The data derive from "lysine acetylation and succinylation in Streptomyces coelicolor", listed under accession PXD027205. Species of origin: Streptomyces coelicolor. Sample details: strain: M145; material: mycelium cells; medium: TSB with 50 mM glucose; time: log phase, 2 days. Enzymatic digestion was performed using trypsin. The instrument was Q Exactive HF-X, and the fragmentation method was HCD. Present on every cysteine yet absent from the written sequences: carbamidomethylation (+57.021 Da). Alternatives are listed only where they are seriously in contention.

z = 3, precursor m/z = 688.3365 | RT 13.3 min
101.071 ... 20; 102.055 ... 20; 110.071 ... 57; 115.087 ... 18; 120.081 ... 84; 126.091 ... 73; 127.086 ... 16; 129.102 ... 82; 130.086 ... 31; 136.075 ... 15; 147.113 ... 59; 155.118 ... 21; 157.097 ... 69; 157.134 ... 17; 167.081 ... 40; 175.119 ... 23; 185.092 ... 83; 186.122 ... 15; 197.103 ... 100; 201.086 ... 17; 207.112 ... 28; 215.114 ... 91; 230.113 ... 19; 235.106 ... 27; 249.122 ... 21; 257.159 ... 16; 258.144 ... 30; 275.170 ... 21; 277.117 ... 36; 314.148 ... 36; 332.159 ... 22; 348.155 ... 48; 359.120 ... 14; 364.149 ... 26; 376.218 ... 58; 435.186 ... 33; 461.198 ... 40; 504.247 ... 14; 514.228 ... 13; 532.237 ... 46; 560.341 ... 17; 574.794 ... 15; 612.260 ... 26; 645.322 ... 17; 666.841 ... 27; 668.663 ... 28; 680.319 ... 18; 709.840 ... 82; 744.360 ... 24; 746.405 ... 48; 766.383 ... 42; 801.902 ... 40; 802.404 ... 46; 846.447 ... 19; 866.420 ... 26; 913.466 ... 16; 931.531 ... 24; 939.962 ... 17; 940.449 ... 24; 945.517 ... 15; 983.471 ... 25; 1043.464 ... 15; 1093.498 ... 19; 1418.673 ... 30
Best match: PSFEAIGGEDEGKGEAITQK
Reliability: 0.99
Lower-ranked matches: n/a
Modified residues: none; Chemical formula: C88H139N23O34; Calculated monoisotopic mass: 2061.9855 Da; Precursor mass error: +1.1 ppm; Protein: Small ribosomal subunit protein bS16 (rpsP, O69879); Stretches of unproven order: G7-E11, G12-K13, G14-E15, A16-I17
Labelled peaks:
- 147.113: y1
- 275.170: y2
- 376.218: y3
- 560.341: y5
- 746.405: y7
- 931.531: y9
- 1418.673: y14
- 709.840: y14²⁺
- 766.383: y15²⁺
- 801.902: y16²⁺
- 866.420: y17²⁺
- 939.962: y18²⁺
- 983.471: y19²⁺
- 185.092: b2
- 332.159: b3
- 461.198: b4
- 532.237: b5
- 645.322: b6
- 129.102: y1-H2O
- 130.086: y1-NH3
- 257.159: y2-H2O
- 258.144: y2-NH3
- 167.081: b2-H2O
- 314.148: b3-H2O
- 514.228: b5-H2O
- 157.097: a2
- 504.247: a5
- 186.122: GK internal
- 201.086: EA internal
- 207.112: SF-CO internal
- 230.113: TQ internal
- 235.106: SF internal
- 249.122: FE-CO internal
- 277.117: FE internal
- 348.155: FEA internal
- 359.120: GGED internal
- 364.149: SFE internal
- 435.186: SFEA internal
- 101.071: immonium Q
- 102.055: immonium E
- 120.081: immonium F
- 802.404: y16²⁺ 13C